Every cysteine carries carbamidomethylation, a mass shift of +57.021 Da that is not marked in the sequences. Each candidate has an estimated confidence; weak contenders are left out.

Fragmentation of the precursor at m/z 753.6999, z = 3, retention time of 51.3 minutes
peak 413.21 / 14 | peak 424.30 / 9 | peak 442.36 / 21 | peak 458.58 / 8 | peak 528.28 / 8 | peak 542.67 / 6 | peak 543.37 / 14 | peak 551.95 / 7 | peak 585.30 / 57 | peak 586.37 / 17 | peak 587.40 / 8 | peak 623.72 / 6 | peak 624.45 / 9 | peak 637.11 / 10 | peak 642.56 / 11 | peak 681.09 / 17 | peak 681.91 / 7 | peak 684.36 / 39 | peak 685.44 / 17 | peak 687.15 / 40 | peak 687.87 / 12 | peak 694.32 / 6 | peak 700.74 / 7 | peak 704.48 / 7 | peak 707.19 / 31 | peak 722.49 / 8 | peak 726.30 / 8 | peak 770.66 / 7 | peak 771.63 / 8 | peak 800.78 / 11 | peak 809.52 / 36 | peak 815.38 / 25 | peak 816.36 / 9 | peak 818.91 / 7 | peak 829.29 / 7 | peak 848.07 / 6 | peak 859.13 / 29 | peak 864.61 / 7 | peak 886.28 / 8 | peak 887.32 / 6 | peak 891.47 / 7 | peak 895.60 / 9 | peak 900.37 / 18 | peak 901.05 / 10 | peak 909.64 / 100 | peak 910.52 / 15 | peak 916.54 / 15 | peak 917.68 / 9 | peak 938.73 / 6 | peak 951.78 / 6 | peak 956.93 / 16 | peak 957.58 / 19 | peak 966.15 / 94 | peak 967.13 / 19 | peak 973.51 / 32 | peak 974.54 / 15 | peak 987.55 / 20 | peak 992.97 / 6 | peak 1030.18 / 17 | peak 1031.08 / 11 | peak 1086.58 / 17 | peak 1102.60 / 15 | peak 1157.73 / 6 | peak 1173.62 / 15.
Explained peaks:
413.21,y3 +HTR
528.28,y4 +D
585.30,y5 +G
684.36,y6 +V
815.38,y7 +M
916.54,y8 +T
973.51,y9 +G
1102.60,y10 +E
551.95,y10++
1173.62,y11 +A
637.11,y12++ +V
694.32,y13++ +D
809.52,y15++ +DD
859.13,y16++ +V
909.64,y17++ +T
966.15,y18++ +L
1030.18,y19++ +K
687.15,y19+++
442.36,b4
543.37,b5 +T
642.56,b6 +V
987.55,b9 +DDD
1157.73,b11 +VA
424.30,b4-H2O
624.45,b6-H2O
1086.58,b10 or y20++
586.37,y5 iso1
685.44,y6 iso1
816.36,y7 iso1
917.68,y8 iso1
974.54,y9 iso1
ID: SLKLTVDDDVAEGTMVGDHTR
Confidence: very high, 99%
Other possibilities: none in contention
Mass error: -3.1 ppm
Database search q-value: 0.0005
Observed mass: 2258.078 Da

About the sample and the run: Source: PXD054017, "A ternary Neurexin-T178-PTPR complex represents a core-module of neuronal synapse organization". Species in the dataset: Mus musculus and Rattus norvegicus. Sample conditions: material: brain membrane fraction; treatment: affinity purification with anti-NRX3; method: Orbitrap Elite, CID top10. Proteins were digested with trypsin. Fragmentation = CID. Low-resolution MS/MS; allow 0.5 m/z on fragment masses.